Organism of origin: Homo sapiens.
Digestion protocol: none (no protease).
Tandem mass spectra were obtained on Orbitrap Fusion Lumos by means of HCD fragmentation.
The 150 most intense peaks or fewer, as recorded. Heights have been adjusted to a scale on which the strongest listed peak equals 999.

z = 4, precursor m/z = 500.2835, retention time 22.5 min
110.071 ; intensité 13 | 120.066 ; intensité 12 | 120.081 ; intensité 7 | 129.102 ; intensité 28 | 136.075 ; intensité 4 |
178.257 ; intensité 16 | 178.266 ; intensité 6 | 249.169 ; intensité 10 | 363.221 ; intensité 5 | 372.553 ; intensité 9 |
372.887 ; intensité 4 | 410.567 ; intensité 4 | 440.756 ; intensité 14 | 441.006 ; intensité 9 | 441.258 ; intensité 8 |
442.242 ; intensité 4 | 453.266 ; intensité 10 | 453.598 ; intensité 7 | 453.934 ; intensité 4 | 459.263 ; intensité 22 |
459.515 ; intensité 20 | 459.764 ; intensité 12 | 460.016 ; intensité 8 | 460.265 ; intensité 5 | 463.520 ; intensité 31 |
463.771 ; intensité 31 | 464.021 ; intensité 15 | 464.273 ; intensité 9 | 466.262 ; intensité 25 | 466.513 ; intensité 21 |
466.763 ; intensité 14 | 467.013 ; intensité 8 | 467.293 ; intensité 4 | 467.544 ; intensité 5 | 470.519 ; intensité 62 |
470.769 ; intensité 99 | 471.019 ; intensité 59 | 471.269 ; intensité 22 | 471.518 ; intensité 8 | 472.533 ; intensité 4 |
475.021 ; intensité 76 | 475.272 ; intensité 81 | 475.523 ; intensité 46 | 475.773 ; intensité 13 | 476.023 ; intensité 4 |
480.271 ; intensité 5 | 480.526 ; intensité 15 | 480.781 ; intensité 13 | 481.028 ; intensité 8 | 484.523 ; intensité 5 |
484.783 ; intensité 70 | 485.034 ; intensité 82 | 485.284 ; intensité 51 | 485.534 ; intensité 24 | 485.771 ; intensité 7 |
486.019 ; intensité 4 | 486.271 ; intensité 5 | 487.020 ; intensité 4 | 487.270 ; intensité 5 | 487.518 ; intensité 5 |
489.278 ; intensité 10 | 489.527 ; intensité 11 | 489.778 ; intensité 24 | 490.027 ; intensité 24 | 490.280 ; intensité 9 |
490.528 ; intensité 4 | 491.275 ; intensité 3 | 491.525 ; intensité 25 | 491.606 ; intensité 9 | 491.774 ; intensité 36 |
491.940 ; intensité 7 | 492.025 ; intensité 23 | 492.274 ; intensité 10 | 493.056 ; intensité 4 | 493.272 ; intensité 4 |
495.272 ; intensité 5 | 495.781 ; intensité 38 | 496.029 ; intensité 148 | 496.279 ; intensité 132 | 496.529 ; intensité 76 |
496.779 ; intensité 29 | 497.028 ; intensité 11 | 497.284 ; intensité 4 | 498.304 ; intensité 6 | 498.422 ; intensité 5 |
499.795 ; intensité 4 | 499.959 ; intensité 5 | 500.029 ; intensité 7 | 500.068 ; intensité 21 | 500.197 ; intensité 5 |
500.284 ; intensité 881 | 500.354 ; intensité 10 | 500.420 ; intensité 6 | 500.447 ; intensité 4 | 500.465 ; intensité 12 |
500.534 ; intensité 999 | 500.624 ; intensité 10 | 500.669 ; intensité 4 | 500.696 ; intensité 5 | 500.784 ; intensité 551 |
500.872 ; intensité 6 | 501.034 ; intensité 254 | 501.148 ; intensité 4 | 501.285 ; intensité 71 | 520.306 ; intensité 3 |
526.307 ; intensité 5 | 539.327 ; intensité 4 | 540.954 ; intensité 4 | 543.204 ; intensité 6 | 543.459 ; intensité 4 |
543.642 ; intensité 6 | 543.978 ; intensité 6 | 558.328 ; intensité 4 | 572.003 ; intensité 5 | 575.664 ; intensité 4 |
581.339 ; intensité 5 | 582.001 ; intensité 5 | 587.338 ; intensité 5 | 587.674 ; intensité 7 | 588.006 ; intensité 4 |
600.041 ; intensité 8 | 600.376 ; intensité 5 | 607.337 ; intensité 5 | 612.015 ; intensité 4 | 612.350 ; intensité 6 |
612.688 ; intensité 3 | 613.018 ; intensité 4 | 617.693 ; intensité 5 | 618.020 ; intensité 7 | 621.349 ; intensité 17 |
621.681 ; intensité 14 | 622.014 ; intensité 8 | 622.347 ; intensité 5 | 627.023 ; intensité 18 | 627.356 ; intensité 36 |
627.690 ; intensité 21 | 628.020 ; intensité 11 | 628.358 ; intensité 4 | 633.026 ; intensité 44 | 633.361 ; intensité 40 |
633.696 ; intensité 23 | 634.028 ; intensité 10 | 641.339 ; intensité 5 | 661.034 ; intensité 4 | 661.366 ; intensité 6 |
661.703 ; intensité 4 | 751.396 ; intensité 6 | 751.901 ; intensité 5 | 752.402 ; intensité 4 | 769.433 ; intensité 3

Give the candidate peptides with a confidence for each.
ALRRYVRAENKDRLHT, very high

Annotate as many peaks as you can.
110.071 = Imm-H, 120.066 = y1, 136.075 = Imm-Y, 249.169 = b4^2+, 372.553 = b9^3+, 372.887 = b9^3+ iso1, 410.567 = b10^3+, 442.242 = y7^2+, 453.266 = b11^3+, 453.598 = b11^3+ iso1, 453.934 = b11^3+ iso2, 491.606 = b12^3+, 491.940 = b12^3+ iso1, 492.274 = b12^3+ iso2, 495.781 = parent-H2O^4+, 496.029 = parent-NH3^4+, 496.279 = parent-NH3^4+ iso1, 496.529 = parent-NH3^4+ iso2, 496.779 = parent-NH3^4+ iso3, 500.284 = parent^4+, 526.307 = y4, 543.642 = b13^3+, 543.978 = b13^3+ iso1, 558.328 = b9^2+, 581.339 = b14^3+, 627.023 = b15^3+, 627.356 = b15^3+ iso1, 627.690 = b15^3+ iso2, 628.020 = b15^3+ iso3, 641.339 = y5, 751.396 = y12^2+, 751.901 = y12^2+ iso1, 752.402 = y12^2+ iso2, 769.433 = y6

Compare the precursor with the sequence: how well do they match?
The expected m/z is 500.2831, making the error +0.9 ppm.